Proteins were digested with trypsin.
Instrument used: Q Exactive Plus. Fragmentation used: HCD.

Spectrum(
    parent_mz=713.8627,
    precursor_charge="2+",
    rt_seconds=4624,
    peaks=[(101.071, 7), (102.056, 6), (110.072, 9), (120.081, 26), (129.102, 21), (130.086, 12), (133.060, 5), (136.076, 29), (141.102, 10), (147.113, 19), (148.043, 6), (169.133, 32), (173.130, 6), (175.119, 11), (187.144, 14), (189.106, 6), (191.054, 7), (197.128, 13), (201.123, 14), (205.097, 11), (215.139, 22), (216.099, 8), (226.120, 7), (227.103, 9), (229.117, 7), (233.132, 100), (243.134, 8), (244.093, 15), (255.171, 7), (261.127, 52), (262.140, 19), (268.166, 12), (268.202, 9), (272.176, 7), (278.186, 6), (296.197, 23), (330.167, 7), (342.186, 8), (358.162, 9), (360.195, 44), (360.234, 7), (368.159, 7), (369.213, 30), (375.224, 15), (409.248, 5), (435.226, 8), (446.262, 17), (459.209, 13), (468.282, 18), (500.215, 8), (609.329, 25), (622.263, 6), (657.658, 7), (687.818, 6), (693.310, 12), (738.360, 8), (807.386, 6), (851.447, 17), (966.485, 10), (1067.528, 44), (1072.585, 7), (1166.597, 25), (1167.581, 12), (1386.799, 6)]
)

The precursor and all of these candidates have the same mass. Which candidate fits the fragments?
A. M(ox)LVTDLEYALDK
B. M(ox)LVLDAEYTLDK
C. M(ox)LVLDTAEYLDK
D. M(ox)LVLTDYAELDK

The peptide is M(ox)LVTDLEYALDK (A). b and y ion matches: 12 for A, 7 for B, 8 for C and 8 for D.

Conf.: 99%
Assigned peaks: 102.056 -> immonium E; 129.102 -> y1-H2O; 130.086 -> y1-NH3; 136.076 -> immonium Y; 147.113 -> y1; 173.130 -> int. VT-CO; 197.128 -> b2-CH4SO; 201.123 -> int. VT; 215.139 -> int. LE-CO; 229.117 -> int. DL; 233.132 -> a2; 243.134 -> int. LE; 261.127 -> b2; 262.140 -> y2; 296.197 -> b3-CH4SO; 330.167 -> int. TDL; 342.186 -> b3-H2O; 358.162 -> int. DLE; 360.195 -> b3; 375.224 -> y3; 446.262 -> y4; 459.209 -> int. TDLE; 609.329 -> y5; 738.360 -> y6; 851.447 -> y7; 966.485 -> y8; 1067.528 -> y9; 1166.597 -> y10